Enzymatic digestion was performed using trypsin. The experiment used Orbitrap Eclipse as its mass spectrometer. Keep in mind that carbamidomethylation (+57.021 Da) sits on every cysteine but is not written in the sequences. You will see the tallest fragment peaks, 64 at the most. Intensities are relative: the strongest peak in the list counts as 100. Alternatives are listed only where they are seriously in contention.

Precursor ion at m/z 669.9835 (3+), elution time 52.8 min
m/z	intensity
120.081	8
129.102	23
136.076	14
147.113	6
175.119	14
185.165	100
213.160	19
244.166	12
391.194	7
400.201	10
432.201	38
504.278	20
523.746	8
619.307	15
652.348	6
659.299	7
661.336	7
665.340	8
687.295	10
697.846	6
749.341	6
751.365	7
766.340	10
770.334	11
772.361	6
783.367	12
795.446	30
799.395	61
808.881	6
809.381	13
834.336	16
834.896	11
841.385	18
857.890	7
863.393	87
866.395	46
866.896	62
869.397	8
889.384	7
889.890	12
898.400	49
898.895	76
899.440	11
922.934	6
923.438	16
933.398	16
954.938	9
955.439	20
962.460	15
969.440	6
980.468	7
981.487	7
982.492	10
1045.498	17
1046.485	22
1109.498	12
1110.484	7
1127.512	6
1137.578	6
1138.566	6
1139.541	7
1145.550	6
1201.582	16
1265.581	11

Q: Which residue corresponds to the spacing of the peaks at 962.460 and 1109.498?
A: The interval measures 147.038 and matches methionine (M) with oxidation, residue mass 147.035.

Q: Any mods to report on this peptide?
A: Yes, the peptide carries oxidation on M10 and oxidation on M13.

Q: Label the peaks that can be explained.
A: [(175.119, "y_1"), (391.194, "y_3"), (504.278, "y_4"), (619.307, "y_5"), (766.340, "y_6"), (863.393, "y_7"), (432.201, "y_7(2+)"), (962.460, "y_8"), (1109.498, "y_9"), (1265.581, "y_11"), (783.367, "y_14(2+)"), (898.400, "y_16(2+)"), (954.938, "y_17(2+)"), (213.160, "b_2"), (899.440, "b_9"), (1046.485, "b_10"), (523.746, "b_10(2+)"), (1145.550, "b_11"), (809.381, "b_15(2+)"), (799.395, "y_7-CH4SO"), (400.201, "y_7-CH4SO(2+)"), (1045.498, "y_9-CH4SO"), (1201.582, "y_11-CH4SO"), (751.365, "y_14-CH4SO(2+)"), (866.395, "y_16-CH4SO(2+)"), (889.384, "y_16-H2O(2+)"), (889.890, "y_16-NH3(2+)"), (922.934, "y_17-CH4SO(2+)"), (185.165, "a_2"), (866.896, "y_16-CH4SO(2+) M+1"), (898.895, "y_16(2+) M+1"), (955.439, "y_17(2+) M+1")]

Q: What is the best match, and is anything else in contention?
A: VIDDGDKGVM[Oxidation]VPM[Oxidation]DLSER
Probability correct: 0.99
Alternative assignments: -

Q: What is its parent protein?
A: Zeta toxin domain-containing protein (KIW84_063677, A0A9D4WAH3, Pisum sativum), residues 189 to 206.

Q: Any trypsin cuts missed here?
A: The chain stayed uncut after K7, which makes 1.